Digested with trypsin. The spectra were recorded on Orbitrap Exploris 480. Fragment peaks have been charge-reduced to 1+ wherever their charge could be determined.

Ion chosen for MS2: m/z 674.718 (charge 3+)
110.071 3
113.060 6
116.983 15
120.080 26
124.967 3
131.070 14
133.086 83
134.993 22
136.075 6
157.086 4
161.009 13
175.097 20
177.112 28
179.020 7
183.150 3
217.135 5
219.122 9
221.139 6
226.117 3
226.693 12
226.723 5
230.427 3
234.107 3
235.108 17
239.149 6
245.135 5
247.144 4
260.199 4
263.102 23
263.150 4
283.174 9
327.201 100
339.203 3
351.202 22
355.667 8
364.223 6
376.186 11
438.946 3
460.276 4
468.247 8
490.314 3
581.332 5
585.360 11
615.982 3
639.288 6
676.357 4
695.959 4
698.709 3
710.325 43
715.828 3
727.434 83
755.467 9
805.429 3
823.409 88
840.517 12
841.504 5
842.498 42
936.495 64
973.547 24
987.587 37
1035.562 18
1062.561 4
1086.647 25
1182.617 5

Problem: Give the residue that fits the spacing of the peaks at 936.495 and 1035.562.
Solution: The step is 99.067; valine (V) has residue mass 99.068 and matches it.

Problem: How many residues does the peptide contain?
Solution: 19 residues long.

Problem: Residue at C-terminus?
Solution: Lysine [K].

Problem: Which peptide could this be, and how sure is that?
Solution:
* HSYPPGAILVFLPGLAEIK (99%)

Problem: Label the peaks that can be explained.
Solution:
| m/z | ion |
|---|---|
| 823.409 | b8 |
| 727.434 | y7 |
| 936.495 | b9 |
| 710.325 | b7 |
| 987.587 | y9 |
| 120.080 | imm. F |
| 1086.647 | y10 |
| 1035.562 | b10 |
| 840.517 | y8 |
| 468.247 | internal PGLAE |
| 355.667 | b7 2+ |
| 136.075 | imm. Y |
| 364.223 | y7 2+ |
| 639.288 | b6 |
| 581.332 | internal PGLAEI |
| 460.276 | y4 |
| 260.199 | y2 |
| 247.144 | internal VF |
| 110.071 | imm. H |
| 234.107 | b4-H2O 2+ |
| 226.117 | internal PGA |
| 339.203 | internal PGAI |

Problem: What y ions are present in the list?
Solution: y2, y4, y7, y8, y9 and y10.

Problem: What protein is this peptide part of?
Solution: Putative ATP-dependent RNA helicase DHX57 (DHX57, Q6P158), residues 843 to 861.